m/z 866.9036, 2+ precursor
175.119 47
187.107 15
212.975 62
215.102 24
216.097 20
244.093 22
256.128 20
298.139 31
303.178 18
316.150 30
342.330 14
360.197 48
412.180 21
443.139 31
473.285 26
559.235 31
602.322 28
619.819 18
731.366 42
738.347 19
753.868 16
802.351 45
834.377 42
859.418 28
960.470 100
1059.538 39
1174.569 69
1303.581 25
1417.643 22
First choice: [Formyl]-SVTNEDVTQEELGGAR
Assignment confidence: high, 85%
Elemental formula: C69H113N21O31
Explained intensity: 69%
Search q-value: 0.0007
From protein: Propionyl-CoA carboxylase beta chain, mitochondrial (PCCB, Q2TBR0)
Protein positions: 233-248
Organism: Bos taurus
Observed mass: 1731.793 Da
Stretches of unproven order: S1-V2, N4-E5, G14-A15
Identified fragments:
960.470,y9
1174.569,y11
360.197,y4
175.119,y1
731.366,y7
1059.538,y10
298.139,b3-H2O
559.235,b5
316.150,b3
602.322,y6
859.418,y8
473.285,y5
215.102,b2
244.093,int NE
1417.643,y13
412.180,b4-H2O
216.097,int TN
303.178,y3
187.107,a2

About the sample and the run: The sample comes from Bos taurus. Sample conditions: strain: German Holstein; material: kidney cortex and medulla; medium: total mixed ration, 15% crude protein. Proteolysis was carried out with trypsin. Instrument: Q Exactive HF.